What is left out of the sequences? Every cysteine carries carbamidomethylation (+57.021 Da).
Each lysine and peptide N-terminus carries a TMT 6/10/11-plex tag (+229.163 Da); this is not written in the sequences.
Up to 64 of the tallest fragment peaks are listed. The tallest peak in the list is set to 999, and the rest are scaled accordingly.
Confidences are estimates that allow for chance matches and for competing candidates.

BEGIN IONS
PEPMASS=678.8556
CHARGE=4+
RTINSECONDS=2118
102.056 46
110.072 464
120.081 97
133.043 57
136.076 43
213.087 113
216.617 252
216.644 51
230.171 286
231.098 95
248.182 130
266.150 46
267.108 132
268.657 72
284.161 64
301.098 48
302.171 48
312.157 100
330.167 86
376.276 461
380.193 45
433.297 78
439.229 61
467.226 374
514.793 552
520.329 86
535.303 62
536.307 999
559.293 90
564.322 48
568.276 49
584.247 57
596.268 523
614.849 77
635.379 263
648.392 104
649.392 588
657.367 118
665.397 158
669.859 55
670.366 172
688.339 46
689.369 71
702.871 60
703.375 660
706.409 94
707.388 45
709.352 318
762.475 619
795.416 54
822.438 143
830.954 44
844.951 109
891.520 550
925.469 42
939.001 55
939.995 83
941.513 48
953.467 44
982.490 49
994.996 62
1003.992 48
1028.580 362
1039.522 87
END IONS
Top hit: DVDECSLKPSVCGTAVCK 99%
PTMs: only the fixed ones
Monoisotopic mass: 2711.3901 Da
Cleavages seen: 10 of 17
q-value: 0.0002
Protein match: Vitamin K-dependent protein S (Pros1, P53813)
Protein positions: 201-218
Observed mass: 2711.393 Da
Stretches of unproven order: D1-D3, C5-K8, P9-S10, C12-G13
Assignments: 102.06: immonium E, 133.04: immonium C(cam), 230.17: intact tag, 266.15: int PSV-H2O, 268.66: y2++, 284.16: int PSV, 376.28: y1, 536.31: y2, 559.29: b3, 635.38: y3, 688.34: b4, 703.38: b8++, 706.41: y4, 795.42: b10++, 844.95: b11++, 953.47: b13++, 995.00: b14-H2O++, 1003.99: b14++, 1039.52: b15++

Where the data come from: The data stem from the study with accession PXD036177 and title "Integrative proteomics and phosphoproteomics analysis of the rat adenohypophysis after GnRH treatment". The sample comes from Rattus norvegicus. Experimental condition: material: adenohypophysis; multiplexed conditions: negative control and GnRH (gonadorelin) treated. Protease for the digest: trypsin. Fragmentation: HCD; instrument: Q Exactive HF.